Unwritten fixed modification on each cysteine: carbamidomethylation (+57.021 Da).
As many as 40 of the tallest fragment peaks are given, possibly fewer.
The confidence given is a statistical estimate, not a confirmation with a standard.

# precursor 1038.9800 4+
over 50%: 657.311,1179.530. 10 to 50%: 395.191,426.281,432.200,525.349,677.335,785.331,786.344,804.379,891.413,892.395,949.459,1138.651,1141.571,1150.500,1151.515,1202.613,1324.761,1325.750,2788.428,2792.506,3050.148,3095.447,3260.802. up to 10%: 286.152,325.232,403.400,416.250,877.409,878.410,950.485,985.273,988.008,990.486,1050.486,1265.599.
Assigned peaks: 432.200 y3 +PCR, 657.311 y5 +PQ, 804.379 y6 +F, 891.413 y7 +S, 990.486 y8 +V, 1150.500 y9 +C, 286.152 b2 +ER, 785.331 b7, 1050.486 b10 +PPA, 1179.530 b11 +E, 878.410 b23^3+, 395.191 int. EPPA
Likeliest peptide: ERPGSEEPPAEPVSFYTQPFSHYGQALCVSFPQPCR via the M+1 peak
Confidence: fairly confident, 85%
Monoisotopic mass: 4150.8942 Da | Backbone bonds with an ion: 11 of 35 | Protein: Aminopeptidase B (RNPEP, Q9H4A4) | Location: 96-131 | Protein's organism: Homo sapiens | Neutral mass: 4151.891 Da (M+1 peak)

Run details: The material is from Homo sapiens. Recorded for this sample: material: ectopic endometriotic stromal cells; method: SILAC spike-in standard, Q Exactive LC-MS/MS. Digestion was done with trypsin. Fragmentation type: HCD.